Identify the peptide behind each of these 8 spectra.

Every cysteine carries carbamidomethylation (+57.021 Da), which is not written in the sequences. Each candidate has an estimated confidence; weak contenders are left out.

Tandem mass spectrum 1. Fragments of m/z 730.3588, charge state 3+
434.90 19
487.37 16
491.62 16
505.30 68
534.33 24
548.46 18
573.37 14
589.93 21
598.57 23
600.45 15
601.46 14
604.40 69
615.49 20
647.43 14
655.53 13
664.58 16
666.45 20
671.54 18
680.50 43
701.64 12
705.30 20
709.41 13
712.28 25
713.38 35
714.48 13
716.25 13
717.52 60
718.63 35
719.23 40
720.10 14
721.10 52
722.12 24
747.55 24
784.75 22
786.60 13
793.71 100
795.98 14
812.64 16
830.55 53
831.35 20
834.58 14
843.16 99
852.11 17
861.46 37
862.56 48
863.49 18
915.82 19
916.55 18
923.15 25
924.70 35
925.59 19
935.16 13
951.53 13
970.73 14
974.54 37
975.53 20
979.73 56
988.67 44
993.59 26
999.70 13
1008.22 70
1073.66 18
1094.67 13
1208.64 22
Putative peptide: NQKQDELECDVLLVCIGR [0.90]
Molecular formula: C90H153N27O32S2
Calculated monoisotopic mass: 2188.0616 Da
Backbone bonds with an ion: 8 of 17
Annotation:
434.90 19 n/a
487.37 16 y(4)-H2O
491.62 16 n/a
505.30 68 y(4)
534.33 24 n/a
548.46 18 n/a
573.37 14 b(9)++
589.93 21 n/a
598.57 23 n/a
600.45 15 n/a
601.46 14 n/a
604.40 69 y(5)
615.49 20 n/a
647.43 14 n/a
655.53 13 n/a
664.58 16 n/a
666.45 20 n/a
671.54 18 b(11)-H2O++
680.50 43 b(11)++
701.64 12 n/a
705.30 20 n/a
709.41 13 n/a
712.28 25 n/a
713.38 35 n/a
714.48 13 n/a
716.25 13 n/a
717.52 60 y(6)
718.63 35 y(6) iso1
719.23 40 n/a
720.10 14 n/a
721.10 52 n/a
722.12 24 n/a
747.55 24 n/a
784.75 22 n/a
786.60 13 n/a
793.71 100 b(13)++
795.98 14 n/a
812.64 16 n/a
830.55 53 y(7)
831.35 20 y(7) iso1
834.58 14 n/a
843.16 99 b(14)++
852.11 17 n/a
861.46 37 n/a
862.56 48 n/a
863.49 18 n/a
915.82 19 n/a
916.55 18 n/a
923.15 25 b(15)++
924.70 35 n/a
925.59 19 n/a
935.16 13 n/a
951.53 13 n/a
970.73 14 n/a
974.54 37 n/a
975.53 20 n/a
979.73 56 b(16)++
988.67 44 n/a
993.59 26 n/a
999.70 13 n/a
1008.22 70 b(17)++
1073.66 18 n/a
1094.67 13 n/a
1208.64 22 n/a

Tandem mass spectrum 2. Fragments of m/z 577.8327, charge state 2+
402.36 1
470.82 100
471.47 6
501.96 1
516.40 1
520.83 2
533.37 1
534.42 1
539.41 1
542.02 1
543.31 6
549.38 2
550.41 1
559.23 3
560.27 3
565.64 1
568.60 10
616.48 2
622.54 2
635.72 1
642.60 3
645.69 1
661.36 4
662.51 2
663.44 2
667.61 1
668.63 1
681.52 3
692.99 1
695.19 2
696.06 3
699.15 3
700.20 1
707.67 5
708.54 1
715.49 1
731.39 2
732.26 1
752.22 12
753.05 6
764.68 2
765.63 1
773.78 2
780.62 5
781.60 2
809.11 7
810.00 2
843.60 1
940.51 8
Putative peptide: DVPGAVWIGLK [0.90]
Molecular formula: C55H87N13O14
Calculated monoisotopic mass: 1153.6495 Da
Backbone bonds with an ion: 1 of 10
Annotation:
402.36 1 n/a
470.82 100 y(9)++
471.47 6 n/a
501.96 1 n/a
516.40 1 n/a
520.83 2 n/a
533.37 1 n/a
534.42 1 n/a
539.41 1 n/a
542.02 1 n/a
543.31 6 n/a
549.38 2 n/a
550.41 1 n/a
559.23 3 n/a
560.27 3 n/a
565.64 1 n/a
568.60 10 precursor-H2O++
616.48 2 n/a
622.54 2 n/a
635.72 1 n/a
642.60 3 n/a
645.69 1 n/a
661.36 4 n/a
662.51 2 n/a
663.44 2 n/a
667.61 1 n/a
668.63 1 n/a
681.52 3 n/a
692.99 1 n/a
695.19 2 n/a
696.06 3 n/a
699.15 3 n/a
700.20 1 n/a
707.67 5 n/a
708.54 1 n/a
715.49 1 n/a
731.39 2 n/a
732.26 1 n/a
752.22 12 n/a
753.05 6 n/a
764.68 2 n/a
765.63 1 n/a
773.78 2 n/a
780.62 5 n/a
781.60 2 n/a
809.11 7 n/a
810.00 2 n/a
843.60 1 n/a
940.51 8 y(9)

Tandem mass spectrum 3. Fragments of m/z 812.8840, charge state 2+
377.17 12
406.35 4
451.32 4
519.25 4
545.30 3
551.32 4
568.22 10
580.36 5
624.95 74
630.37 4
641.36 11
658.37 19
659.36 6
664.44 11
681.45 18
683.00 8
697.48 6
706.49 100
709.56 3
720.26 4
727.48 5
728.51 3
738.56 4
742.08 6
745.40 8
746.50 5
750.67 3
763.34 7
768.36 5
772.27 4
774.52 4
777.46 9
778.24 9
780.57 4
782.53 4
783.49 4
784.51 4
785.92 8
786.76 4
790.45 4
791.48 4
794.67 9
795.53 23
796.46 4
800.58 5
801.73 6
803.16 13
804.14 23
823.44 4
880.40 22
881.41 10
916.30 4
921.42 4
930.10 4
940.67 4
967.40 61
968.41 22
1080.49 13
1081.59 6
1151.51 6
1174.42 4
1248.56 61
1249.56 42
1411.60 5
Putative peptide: VNYPAISGNEEFER [0.99]
Molecular formula: C71H105N19O25
Calculated monoisotopic mass: 1623.7529 Da
Backbone bonds with an ion: 10 of 13
Taxon: Magallana gigas
Annotation:
377.17 12 b(3)
406.35 4 n/a
451.32 4 y(3)
519.25 4 n/a
545.30 3 b(5)
551.32 4 n/a
568.22 10 n/a
580.36 5 y(4)
624.95 74 y(11)++
630.37 4 a(6)
641.36 11 b(6)-NH3
658.37 19 b(6)
659.36 6 b(6) iso1
664.44 11 n/a
681.45 18 n/a
683.00 8 n/a
697.48 6 n/a
706.49 100 y(12)++
709.56 3 n/a
720.26 4 n/a
727.48 5 b(7)-H2O
728.51 3 n/a
738.56 4 n/a
742.08 6 n/a
745.40 8 b(7)
746.50 5 n/a
750.67 3 n/a
763.34 7 y(13)++
768.36 5 n/a
772.27 4 n/a
774.52 4 n/a
777.46 9 n/a
778.24 9 n/a
780.57 4 n/a
782.53 4 n/a
783.49 4 n/a
784.51 4 b(8)-H2O
785.92 8 n/a
786.76 4 n/a
790.45 4 n/a
791.48 4 n/a
794.67 9 n/a
795.53 23 n/a
796.46 4 n/a
800.58 5 n/a
801.73 6 n/a
803.16 13 n/a
804.14 23 precursor-H2O++
823.44 4 y(6)
880.40 22 y(7)
881.41 10 y(7) iso1
916.30 4 n/a
921.42 4 n/a
930.10 4 n/a
940.67 4 n/a
967.40 61 y(8)
968.41 22 y(8) iso1
1080.49 13 y(9)
1081.59 6 y(9) iso1
1151.51 6 y(10)
1174.42 4 b(11)
1248.56 61 y(11)
1249.56 42 y(11) iso1
1411.60 5 y(12)

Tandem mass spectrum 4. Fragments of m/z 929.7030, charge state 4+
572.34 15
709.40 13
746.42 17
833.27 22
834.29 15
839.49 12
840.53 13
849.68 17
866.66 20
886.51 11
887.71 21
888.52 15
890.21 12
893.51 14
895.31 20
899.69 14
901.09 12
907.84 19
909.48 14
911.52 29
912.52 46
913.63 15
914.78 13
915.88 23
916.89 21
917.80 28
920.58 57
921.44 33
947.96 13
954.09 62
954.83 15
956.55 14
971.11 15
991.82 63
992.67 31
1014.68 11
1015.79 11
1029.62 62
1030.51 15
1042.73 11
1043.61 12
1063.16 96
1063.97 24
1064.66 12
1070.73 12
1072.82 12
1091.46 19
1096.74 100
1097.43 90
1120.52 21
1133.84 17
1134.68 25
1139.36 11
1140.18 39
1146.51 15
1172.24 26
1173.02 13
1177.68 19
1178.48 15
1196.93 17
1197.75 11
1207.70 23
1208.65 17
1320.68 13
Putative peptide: AGGNETTLLVVDSEADDYFKKNDISISSSSPNVSR [0.99]
Molecular formula: C157H251N43O61
Calculated monoisotopic mass: 3714.7861 Da
Backbone bonds with an ion: 11 of 34
Taxon: Magallana gigas
Annotation:
572.34 15 y(5)
709.40 13 n/a
746.42 17 y(7)
833.27 22 y(8)
834.29 15 n/a
839.49 12 b(9)-H2O
840.53 13 n/a
849.68 17 n/a
866.66 20 n/a
886.51 11 n/a
887.71 21 n/a
888.52 15 n/a
890.21 12 n/a
893.51 14 n/a
895.31 20 n/a
899.69 14 n/a
901.09 12 n/a
907.84 19 n/a
909.48 14 n/a
911.52 29 n/a
912.52 46 n/a
913.63 15 n/a
914.78 13 n/a
915.88 23 n/a
916.89 21 n/a
917.80 28 n/a
920.58 57 y(9)
921.44 33 y(9) iso1
947.96 13 n/a
954.09 62 y(26)+++
954.83 15 n/a
956.55 14 b(10)
971.11 15 n/a
991.82 63 y(27)+++
992.67 31 n/a
1014.68 11 n/a
1015.79 11 n/a
1029.62 62 y(28)+++
1030.51 15 n/a
1042.73 11 n/a
1043.61 12 n/a
1063.16 96 y(29)+++ or b(20)++
1063.97 24 n/a
1064.66 12 n/a
1070.73 12 n/a
1072.82 12 y(19)++
1091.46 19 n/a
1096.74 100 y(30)+++
1097.43 90 n/a
1120.52 21 y(11)
1133.84 17 n/a
1134.68 25 n/a
1139.36 11 n/a
1140.18 39 n/a
1146.51 15 n/a
1172.24 26 n/a
1173.02 13 n/a
1177.68 19 n/a
1178.48 15 n/a
1196.93 17 n/a
1197.75 11 n/a
1207.70 23 n/a
1208.65 17 n/a
1320.68 13 n/a

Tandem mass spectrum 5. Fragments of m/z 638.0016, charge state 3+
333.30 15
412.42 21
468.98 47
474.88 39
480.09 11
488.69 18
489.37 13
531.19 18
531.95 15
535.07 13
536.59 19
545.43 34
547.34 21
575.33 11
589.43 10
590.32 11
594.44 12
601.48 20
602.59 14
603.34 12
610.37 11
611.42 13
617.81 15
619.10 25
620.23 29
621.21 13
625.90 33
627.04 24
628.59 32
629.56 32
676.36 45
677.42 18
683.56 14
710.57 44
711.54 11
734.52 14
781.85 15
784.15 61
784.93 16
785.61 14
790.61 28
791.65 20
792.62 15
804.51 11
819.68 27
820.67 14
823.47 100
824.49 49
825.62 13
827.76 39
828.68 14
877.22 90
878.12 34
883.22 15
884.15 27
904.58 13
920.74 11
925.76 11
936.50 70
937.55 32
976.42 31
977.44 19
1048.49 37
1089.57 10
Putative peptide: GKDAYLNDVIFETLWK [0.99]
Molecular formula: C90H134N20O26
Calculated monoisotopic mass: 1910.9778 Da
Backbone bonds with an ion: 5 of 15
Annotation:
333.30 15 y(2)
412.42 21 y(6)++
468.98 47 y(7)++
474.88 39 n/a
480.09 11 n/a
488.69 18 b(9)++
489.37 13 n/a
531.19 18 n/a
531.95 15 n/a
535.07 13 n/a
536.59 19 n/a
545.43 34 b(10)++
547.34 21 y(4)
575.33 11 n/a
589.43 10 n/a
590.32 11 n/a
594.44 12 n/a
601.48 20 n/a
602.59 14 n/a
603.34 12 n/a
610.37 11 n/a
611.42 13 n/a
617.81 15 n/a
619.10 25 b(11)++ or y(15)+++
620.23 29 n/a
621.21 13 n/a
625.90 33 n/a
627.04 24 n/a
628.59 32 n/a
629.56 32 n/a
676.36 45 y(5)
677.42 18 y(5) iso1
683.56 14 b(12)++
710.57 44 n/a
711.54 11 n/a
734.52 14 n/a
781.85 15 n/a
784.15 61 n/a
784.93 16 n/a
785.61 14 n/a
790.61 28 b(14)++
791.65 20 n/a
792.62 15 n/a
804.51 11 n/a
819.68 27 n/a
820.67 14 n/a
823.47 100 y(6)
824.49 49 y(6) iso1
825.62 13 n/a
827.76 39 n/a
828.68 14 n/a
877.22 90 n/a
878.12 34 n/a
883.22 15 n/a
884.15 27 n/a
904.58 13 n/a
920.74 11 n/a
925.76 11 n/a
936.50 70 y(7)
937.55 32 y(7) iso1
976.42 31 b(9)
977.44 19 b(9) iso1
1048.49 37 n/a
1089.57 10 b(10)

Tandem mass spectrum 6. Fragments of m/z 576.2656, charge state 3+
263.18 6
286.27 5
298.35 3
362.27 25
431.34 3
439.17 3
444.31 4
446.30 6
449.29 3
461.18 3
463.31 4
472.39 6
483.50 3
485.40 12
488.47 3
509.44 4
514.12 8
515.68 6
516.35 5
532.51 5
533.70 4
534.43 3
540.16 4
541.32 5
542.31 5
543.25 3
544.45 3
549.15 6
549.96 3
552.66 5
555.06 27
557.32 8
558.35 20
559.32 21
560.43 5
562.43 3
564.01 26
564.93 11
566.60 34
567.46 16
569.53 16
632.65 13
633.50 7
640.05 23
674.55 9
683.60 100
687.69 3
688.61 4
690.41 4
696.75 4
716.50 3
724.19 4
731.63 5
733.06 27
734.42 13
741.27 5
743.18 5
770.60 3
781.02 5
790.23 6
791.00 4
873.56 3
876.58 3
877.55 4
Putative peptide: M[Oxidation]DVSFTSPVFHSSNR [0.99]
Molecular formula: C74H111N21O25S
Calculated monoisotopic mass: 1725.7781 Da
Backbone bonds with an ion: 5 of 14
Annotation:
263.18 6 b(2)
286.27 5 n/a
298.35 3 n/a
362.27 25 b(3)
431.34 3 n/a
439.17 3 n/a
444.31 4 n/a
446.30 6 n/a
449.29 3 b(4)
461.18 3 n/a
463.31 4 n/a
472.39 6 n/a
483.50 3 n/a
485.40 12 n/a
488.47 3 n/a
509.44 4 n/a
514.12 8 n/a
515.68 6 n/a
516.35 5 n/a
532.51 5 n/a
533.70 4 n/a
534.43 3 n/a
540.16 4 n/a
541.32 5 n/a
542.31 5 n/a
543.25 3 n/a
544.45 3 n/a
549.15 6 n/a
549.96 3 n/a
552.66 5 n/a
555.06 27 n/a
557.32 8 y(10)-H2O++
558.35 20 n/a
559.32 21 n/a
560.43 5 n/a
562.43 3 n/a
564.01 26 n/a
564.93 11 n/a
566.60 34 y(10)++
567.46 16 n/a
569.53 16 n/a
632.65 13 b(11)++
633.50 7 n/a
640.05 23 y(11)++
674.55 9 y(12)-H2O++
683.60 100 y(12)++
687.69 3 n/a
688.61 4 n/a
690.41 4 n/a
696.75 4 n/a
716.50 3 n/a
724.19 4 n/a
731.63 5 n/a
733.06 27 y(13)++
734.42 13 n/a
741.27 5 n/a
743.18 5 n/a
770.60 3 n/a
781.02 5 n/a
790.23 6 n/a
791.00 4 n/a
873.56 3 n/a
876.58 3 n/a
877.55 4 n/a

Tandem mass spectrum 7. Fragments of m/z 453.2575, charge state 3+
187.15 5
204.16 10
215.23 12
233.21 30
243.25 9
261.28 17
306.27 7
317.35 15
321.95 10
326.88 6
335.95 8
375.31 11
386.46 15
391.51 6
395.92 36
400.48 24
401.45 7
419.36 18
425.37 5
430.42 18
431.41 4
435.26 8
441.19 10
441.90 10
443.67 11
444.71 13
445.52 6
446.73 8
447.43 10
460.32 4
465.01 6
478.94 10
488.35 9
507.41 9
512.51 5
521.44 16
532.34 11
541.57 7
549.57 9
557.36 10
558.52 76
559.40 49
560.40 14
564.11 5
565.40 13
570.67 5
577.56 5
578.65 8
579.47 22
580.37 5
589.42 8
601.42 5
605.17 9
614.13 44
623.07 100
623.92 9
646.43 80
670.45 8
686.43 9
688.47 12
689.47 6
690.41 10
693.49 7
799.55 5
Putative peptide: IEKADLEELLGK [0.99]
Molecular formula: C60H104N14O21
Calculated monoisotopic mass: 1356.7500 Da
Backbone bonds with an ion: 8 of 11
Annotation:
187.15 5 y(2)-NH3
204.16 10 y(2)
215.23 12 a(2)
233.21 30 n/a
243.25 9 b(2)
261.28 17 n/a
306.27 7 n/a
317.35 15 y(3)
321.95 10 n/a
326.88 6 n/a
335.95 8 b(6)++ or y(6)-H2O++
375.31 11 n/a
386.46 15 n/a
391.51 6 n/a
395.92 36 n/a
400.48 24 b(7)++
401.45 7 n/a
419.36 18 n/a
425.37 5 b(4)-NH3
430.42 18 y(4)
431.41 4 y(4) iso1
435.26 8 n/a
441.19 10 n/a
441.90 10 n/a
443.67 11 n/a
444.71 13 n/a
445.52 6 n/a
446.73 8 n/a
447.43 10 precursor-H2O+++
460.32 4 n/a
465.01 6 b(8)++
478.94 10 n/a
488.35 9 n/a
507.41 9 n/a
512.51 5 n/a
521.44 16 b(9)++
532.34 11 n/a
541.57 7 n/a
549.57 9 n/a
557.36 10 b(5)
558.52 76 y(10)++
559.40 49 y(5)
560.40 14 y(5) iso1
564.11 5 n/a
565.40 13 n/a
570.67 5 n/a
577.56 5 n/a
578.65 8 n/a
579.47 22 n/a
580.37 5 n/a
589.42 8 n/a
601.42 5 n/a
605.17 9 n/a
614.13 44 y(11)-H2O++
623.07 100 y(11)++
623.92 9 n/a
646.43 80 n/a
670.45 8 b(6)
686.43 9 n/a
688.47 12 y(6)
689.47 6 y(6) iso1
690.41 10 n/a
693.49 7 n/a
799.55 5 b(7)

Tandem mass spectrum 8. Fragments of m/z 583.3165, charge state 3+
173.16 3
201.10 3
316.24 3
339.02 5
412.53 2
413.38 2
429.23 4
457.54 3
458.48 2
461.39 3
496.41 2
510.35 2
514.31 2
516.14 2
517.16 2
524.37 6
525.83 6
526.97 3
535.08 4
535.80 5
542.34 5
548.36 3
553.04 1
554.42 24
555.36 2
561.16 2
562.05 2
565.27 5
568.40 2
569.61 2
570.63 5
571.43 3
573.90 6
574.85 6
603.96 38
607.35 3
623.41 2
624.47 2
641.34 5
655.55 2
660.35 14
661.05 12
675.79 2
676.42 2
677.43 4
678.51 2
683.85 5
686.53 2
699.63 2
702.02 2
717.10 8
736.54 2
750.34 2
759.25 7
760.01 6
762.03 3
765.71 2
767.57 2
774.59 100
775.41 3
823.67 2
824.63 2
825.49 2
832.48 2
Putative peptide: TVDLIVGNDGAFSGVRK [0.90]
Molecular formula: C76H126N22O25
Calculated monoisotopic mass: 1746.9264 Da
Backbone bonds with an ion: 6 of 16
Annotation:
173.16 3 a(2)
201.10 3 b(2)
316.24 3 b(3)
339.02 5 n/a
412.53 2 n/a
413.38 2 n/a
429.23 4 b(4)
457.54 3 n/a
458.48 2 n/a
461.39 3 n/a
496.41 2 n/a
510.35 2 n/a
514.31 2 n/a
516.14 2 n/a
517.16 2 n/a
524.37 6 n/a
525.83 6 y(10)++
526.97 3 n/a
535.08 4 n/a
535.80 5 n/a
542.34 5 b(5)
548.36 3 n/a
553.04 1 n/a
554.42 24 y(11)++
555.36 2 n/a
561.16 2 n/a
562.05 2 n/a
565.27 5 n/a
568.40 2 n/a
569.61 2 n/a
570.63 5 n/a
571.43 3 n/a
573.90 6 n/a
574.85 6 n/a
603.96 38 y(12)++
607.35 3 n/a
623.41 2 b(6)-H2O
624.47 2 n/a
641.34 5 b(6)
655.55 2 n/a
660.35 14 y(13)++
661.05 12 n/a
675.79 2 n/a
676.42 2 y(6)-NH3
677.43 4 n/a
678.51 2 n/a
683.85 5 n/a
686.53 2 n/a
699.63 2 n/a
702.02 2 n/a
717.10 8 n/a
736.54 2 n/a
750.34 2 n/a
759.25 7 n/a
760.01 6 n/a
762.03 3 n/a
765.71 2 n/a
767.57 2 n/a
774.59 100 y(15)++
775.41 3 n/a
823.67 2 n/a
824.63 2 n/a
825.49 2 n/a
832.48 2 n/a

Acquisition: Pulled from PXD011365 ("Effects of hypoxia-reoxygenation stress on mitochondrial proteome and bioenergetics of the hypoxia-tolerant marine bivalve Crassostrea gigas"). The origin of the sample is Magallana gigas. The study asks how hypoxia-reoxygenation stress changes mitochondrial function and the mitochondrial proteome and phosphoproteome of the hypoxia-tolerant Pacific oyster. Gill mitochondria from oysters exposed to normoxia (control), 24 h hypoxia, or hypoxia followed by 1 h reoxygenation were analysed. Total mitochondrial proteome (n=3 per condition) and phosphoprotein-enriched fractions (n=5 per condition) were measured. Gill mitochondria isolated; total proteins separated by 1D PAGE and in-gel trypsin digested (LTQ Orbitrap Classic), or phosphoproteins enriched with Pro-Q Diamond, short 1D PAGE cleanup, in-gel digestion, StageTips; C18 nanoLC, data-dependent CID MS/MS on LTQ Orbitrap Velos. Digested with trypsin. Fragment m/z values are accurate only to about 0.5.